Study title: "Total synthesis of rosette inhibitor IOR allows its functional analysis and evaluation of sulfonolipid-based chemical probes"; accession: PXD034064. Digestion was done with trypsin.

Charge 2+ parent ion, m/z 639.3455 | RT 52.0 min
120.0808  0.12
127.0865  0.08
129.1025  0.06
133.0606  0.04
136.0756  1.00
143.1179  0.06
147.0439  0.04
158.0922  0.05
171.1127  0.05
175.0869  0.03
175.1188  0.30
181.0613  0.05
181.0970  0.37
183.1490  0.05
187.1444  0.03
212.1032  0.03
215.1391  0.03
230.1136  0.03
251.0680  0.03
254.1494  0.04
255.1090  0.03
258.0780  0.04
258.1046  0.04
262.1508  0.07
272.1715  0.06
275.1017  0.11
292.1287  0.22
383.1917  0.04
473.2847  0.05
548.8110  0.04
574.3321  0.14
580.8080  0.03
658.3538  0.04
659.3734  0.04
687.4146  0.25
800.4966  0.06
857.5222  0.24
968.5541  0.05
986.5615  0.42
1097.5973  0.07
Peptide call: YQEGILTQAVR
Reliability: 99%
Calculated monoisotopic mass: 1276.6776 Da | Error: -0.9 ppm | Intensity explained: 71% | Bond coverage: 7 of 10 | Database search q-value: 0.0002 | Protein match: Midasin (PTSG_00559, F2TWU0) | Protein's organism: Salpingoeca rosetta | Precursor neutral mass: 1276.676 Da
Assigned peaks:
136.0756  Imm-Y
143.1179  internal GI-CO
158.0922  y1-NH3
171.1127  internal GI
175.1188  y1
187.1444  internal LT-CO
212.1032  internal TQ-H2O
215.1391  internal LT
230.1136  internal TQ
275.1017  b2-NH3
292.1287  b2
473.2847  y4
548.8110  y10-H2O²⁺
574.3321  y5
687.4146  y6
800.4966  y7
857.5222  y8
968.5541  y9-H2O
986.5615  y9
1097.5973  y10-NH3